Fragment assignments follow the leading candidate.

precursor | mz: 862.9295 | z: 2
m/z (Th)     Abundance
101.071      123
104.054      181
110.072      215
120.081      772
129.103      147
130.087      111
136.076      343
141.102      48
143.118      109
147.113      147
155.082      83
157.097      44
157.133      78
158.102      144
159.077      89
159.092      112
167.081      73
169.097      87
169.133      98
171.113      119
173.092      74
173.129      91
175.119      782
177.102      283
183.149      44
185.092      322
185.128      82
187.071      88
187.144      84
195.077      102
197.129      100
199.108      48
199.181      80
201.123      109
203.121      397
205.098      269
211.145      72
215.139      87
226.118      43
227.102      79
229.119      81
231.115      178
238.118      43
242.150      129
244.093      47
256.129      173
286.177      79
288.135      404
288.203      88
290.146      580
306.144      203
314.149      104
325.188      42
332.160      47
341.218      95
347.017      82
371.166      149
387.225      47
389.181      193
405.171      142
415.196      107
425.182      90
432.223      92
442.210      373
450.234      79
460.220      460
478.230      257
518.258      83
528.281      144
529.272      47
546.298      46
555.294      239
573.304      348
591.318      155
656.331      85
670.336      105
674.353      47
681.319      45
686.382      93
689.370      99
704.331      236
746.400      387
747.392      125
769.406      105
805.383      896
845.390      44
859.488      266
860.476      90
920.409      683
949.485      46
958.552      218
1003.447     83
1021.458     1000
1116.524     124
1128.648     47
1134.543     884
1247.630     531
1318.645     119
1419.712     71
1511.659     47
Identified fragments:
- 120.081: immonium F
- 155.082: TA-H2O internal
- 157.133: AI-CO internal
- 159.092: immonium W
- 173.092: TA internal
- 175.119: y(1)
- 177.102: a(2)
- 185.128: AI internal
- 187.144: LT-CO internal
- 197.129: LT-H2O internal
- 201.123: LD-CO internal
- 205.098: b(2)
- 215.139: LT internal
- 229.119: LD internal
- 286.177: TAI internal
- 288.135: b(3)-H2O
- 290.146: y(2)
- 306.144: b(3)
- 387.225: TTAI internal
- 389.181: b(4)-H2O
- 405.171: y(3)
- 415.196: WLD internal
- 450.234: a(5)
- 460.220: b(5)-H2O
- 478.230: b(5)
- 518.258: y(4)
- 573.304: b(6)-H2O
- 591.318: b(6)
- 686.382: b(7)-H2O
- 704.331: y(5)
- 805.383: y(6)
- 920.409: y(7)
- 1003.447: y(8)-H2O
- 1021.458: y(8)
- 1116.524: y(9)-H2O
- 1134.543: y(9)
- 1247.630: y(10)
- 1419.712: y(12)
ID: GFTTAILTN[Deamidated]TWLDDR
Conf.: confident, 99%
Elemental formula: C77H117N19O26
Mass error: +1.6 ppm
Matched intensity: 59%
Bonds covered: 12 of 14
Protein's organism: Homo sapiens
Neutral mass: 1723.844 Da
Order taken from the database: G1-F2, T4-A5

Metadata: Derived from Homo sapiens. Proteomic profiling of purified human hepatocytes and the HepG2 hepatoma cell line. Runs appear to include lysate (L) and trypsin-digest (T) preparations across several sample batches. Experimental condition: method: Q Exactive, LC-MS/MS. Cleaved with trypsin. The fragmentation method was HCD.